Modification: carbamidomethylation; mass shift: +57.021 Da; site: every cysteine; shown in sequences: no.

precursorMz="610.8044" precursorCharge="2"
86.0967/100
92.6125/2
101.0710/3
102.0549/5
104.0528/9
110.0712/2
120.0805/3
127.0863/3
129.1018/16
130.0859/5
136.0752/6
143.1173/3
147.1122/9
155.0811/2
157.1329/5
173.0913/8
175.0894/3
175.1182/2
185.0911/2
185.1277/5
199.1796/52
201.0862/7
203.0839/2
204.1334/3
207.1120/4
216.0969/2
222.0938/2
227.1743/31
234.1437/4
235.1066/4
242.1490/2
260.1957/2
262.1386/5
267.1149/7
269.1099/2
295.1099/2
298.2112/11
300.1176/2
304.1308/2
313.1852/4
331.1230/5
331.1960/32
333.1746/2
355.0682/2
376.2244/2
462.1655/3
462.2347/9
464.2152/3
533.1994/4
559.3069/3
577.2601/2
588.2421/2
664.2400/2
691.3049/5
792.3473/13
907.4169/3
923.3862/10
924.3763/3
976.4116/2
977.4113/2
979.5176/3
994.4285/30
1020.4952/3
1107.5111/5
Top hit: ILAMTNDMPSK
Confidence in the match: confident, 99%
Other possibilities: none close
PTMs: none; Elemental formula: C51H89N13O17S2; Explained intensity: 77%; Bonds covered: 10 of 10; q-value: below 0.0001; Protein: Uncharacterized LOC115591284 (LOC115591284, A0A671UTC1); Location: 588-598
Fragment assignments: immonium L/I at 86.0967 | immonium M at 104.0528 | y1-H2O at 129.1018 | y1-NH3 at 130.0859 | y1 at 147.1122 | int(LA-CO) at 157.1329 | int(AM-CO) at 175.0894 | int(PS) at 185.0911 | int(LA) at 185.1277 | a2 at 199.1796 | int(AM) at 203.0839 | int(TN) at 216.0969 | b2 at 227.1743 | y2 at 234.1437 | b3 at 298.2112 | int(AMT) at 304.1308 | y3-H2O at 313.1852 | int(TND) at 331.1230 | y3 at 331.1960 | int(MTND) at 462.1655 | y4 at 462.2347 | y5 at 577.2601 | y6 at 691.3049 | y7 at 792.3473 | y8 at 923.3862 | y9-H2O at 976.4116 | y9-NH3 at 977.4113 | y9 at 994.4285 | y10 at 1107.5111

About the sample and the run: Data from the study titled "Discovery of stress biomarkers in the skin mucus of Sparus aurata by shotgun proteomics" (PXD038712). Sample species: Sparus aurata. Recorded for this sample: material: skin mucus; treatment: hypoxia. The protease here was trypsin. Spectra were acquired on Q Exactive.